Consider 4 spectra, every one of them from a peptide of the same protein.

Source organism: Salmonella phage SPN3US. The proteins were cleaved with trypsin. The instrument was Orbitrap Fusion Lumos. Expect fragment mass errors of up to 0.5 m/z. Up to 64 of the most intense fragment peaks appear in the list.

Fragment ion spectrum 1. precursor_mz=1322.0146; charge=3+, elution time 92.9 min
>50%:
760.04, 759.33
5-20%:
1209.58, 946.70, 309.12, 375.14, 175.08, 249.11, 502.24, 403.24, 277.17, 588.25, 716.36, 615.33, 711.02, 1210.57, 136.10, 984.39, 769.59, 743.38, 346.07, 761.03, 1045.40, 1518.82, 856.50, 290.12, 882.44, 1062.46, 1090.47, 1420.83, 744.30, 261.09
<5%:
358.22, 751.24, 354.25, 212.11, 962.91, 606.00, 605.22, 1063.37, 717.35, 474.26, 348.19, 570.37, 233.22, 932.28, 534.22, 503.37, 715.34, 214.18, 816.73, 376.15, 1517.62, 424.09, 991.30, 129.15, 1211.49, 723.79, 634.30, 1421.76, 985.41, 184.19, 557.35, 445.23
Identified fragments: 175.08 is y1 +R; 290.12 is y2 +D; 403.24 is y3 +L; 502.24 is y4 +V; 615.33 is y5 +I; 743.38 is y6 +Q; 856.50 is y7 +I; 984.39 is y8 +Q; 1209.58 is y10 +PQ; 1420.83 is y12 +PN; 711.02 is y12++; 759.33 is y13++ +P; 946.70 is y16++ +PYN; 277.17 is b2 +IY; 348.19 is b3 +A; 634.30 is b6 +GND; 375.14 is b8++ +GG; 991.30 is b10 +EN; 1062.46 is b11 +A; 1045.40 is b11-NH3; 249.11 is a2; 136.10 is imm. Y; 503.37 is y4 M+1; 985.41 is y8 M+1; 1063.37 is b11 M+1; 1210.57 is y10 M+1; 1421.76 is y12 M+1
Top hit: IYAGNDGGENAPVVKPTFIEPYNPPNPQQIQIVLDR
Confidence: 99%

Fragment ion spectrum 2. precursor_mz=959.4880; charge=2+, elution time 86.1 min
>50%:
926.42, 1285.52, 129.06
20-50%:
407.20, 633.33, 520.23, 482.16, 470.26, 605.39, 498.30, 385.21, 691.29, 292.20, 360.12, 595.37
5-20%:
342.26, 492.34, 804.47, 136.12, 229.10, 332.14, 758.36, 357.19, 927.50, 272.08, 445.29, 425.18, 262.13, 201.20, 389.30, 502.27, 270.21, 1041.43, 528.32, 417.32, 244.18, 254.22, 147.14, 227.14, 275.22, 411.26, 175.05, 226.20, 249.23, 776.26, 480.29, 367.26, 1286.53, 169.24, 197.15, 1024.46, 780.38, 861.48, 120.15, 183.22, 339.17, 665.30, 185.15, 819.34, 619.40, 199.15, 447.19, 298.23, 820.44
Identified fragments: 147.14 is y1 +K; 262.13 is y2 +D; 425.18 is y3 +Y; 482.16 is y4 +G; 595.37 is y5 +I; 758.36 is y6 +Y; 926.42 is y8 +PA; 1041.43 is y9 +D; 1285.52 is y11 +PF; 292.20 is b2 +YK; 407.20 is b3 +D; 520.23 is b4 +L; 633.33 is b5 +L; 129.06 is y1-H2O; 244.18 is y2-H2O; 1024.46 is y9-NH3; 275.22 is b2-NH3; 502.27 is b4-H2O; 492.34 is a4; 605.39 is a5; 120.15 is imm. F; 927.50 is y8 M+1; 1286.53 is y11 M+1
Top hit: YKDLLPFDPAYIGYDK
Confidence: 99%

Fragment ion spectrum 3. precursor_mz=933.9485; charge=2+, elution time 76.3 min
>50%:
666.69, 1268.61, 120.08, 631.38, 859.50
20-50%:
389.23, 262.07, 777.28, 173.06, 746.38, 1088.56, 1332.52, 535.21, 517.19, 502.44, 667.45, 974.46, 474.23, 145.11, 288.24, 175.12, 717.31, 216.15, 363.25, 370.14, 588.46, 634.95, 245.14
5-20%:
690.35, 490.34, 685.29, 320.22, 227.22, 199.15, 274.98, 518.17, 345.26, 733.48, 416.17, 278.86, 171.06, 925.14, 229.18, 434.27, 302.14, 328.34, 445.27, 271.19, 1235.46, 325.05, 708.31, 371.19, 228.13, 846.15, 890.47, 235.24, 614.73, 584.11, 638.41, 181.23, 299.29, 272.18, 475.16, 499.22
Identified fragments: 175.12 is y1 +R; 288.24 is y2 +I; 389.23 is y3 +T; 502.44 is y4 +L; 631.38 is y5 +E; 746.38 is y6 +D; 859.50 is y7 +I; 974.46 is y8 +D; 1088.56 is y9 +N; 1235.46 is y10 +M(ox); 1332.52 is y11 +P; 666.69 is y11++; 717.31 is y12++ +T; 173.06 is b2 +TA; 320.22 is b3 +F; 434.27 is b4 +N; 535.21 is b5 +T; 271.19 is y2-NH3; 302.14 is b3-H2O; 416.17 is b4-H2O; 517.19 is b5-H2O; 145.11 is a2; 925.14 is precursor-H2O++; 120.08 is imm. F
Top hit: TAFNTPM(ox)NDIDELTIR
Confidence: 99%

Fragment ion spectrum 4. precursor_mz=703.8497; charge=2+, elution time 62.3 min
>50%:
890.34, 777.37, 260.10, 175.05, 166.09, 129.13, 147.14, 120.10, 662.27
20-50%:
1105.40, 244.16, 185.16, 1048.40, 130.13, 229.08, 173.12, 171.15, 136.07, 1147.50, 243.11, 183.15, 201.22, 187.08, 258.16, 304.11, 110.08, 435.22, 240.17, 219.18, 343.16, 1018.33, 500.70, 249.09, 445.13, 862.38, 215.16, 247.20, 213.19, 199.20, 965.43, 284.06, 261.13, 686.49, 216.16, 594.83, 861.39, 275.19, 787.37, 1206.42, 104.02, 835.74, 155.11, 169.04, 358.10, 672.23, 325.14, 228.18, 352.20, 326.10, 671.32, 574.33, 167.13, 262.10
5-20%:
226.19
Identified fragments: 175.05 is y1 +R; 304.11 is y2 +E; 435.22 is y3 +M; 662.27 is y5 +NI; 777.37 is y6 +D; 890.34 is y7 +L; 1018.33 is y8 +Q; 1105.40 is y9 +S; 1206.42 is y10 +T; 201.22 is b2 +IS; 500.70 is y8-H2O++; 594.83 is y10-H2O++; 183.15 is b2-H2O; 284.06 is b3-H2O; 173.12 is a2; 104.02 is imm. M
Top hit: ISTSQLDNIMER
Confidence: 99%

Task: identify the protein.
Putative virion structural protein 25 (SPN3US_0258, G5DF01).

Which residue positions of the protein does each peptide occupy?
IYAGNDGGENAPVVKPTFIEPYNPPNPQQIQIVLDR (138-173), TAFNTPMNDIDELTIR (298-313), ISTSQLDNIMER (764-775), YKDLLPFDPAYIGYDK (776-791).

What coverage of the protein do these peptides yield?
Coverage: 80 of 837 residues, 10%.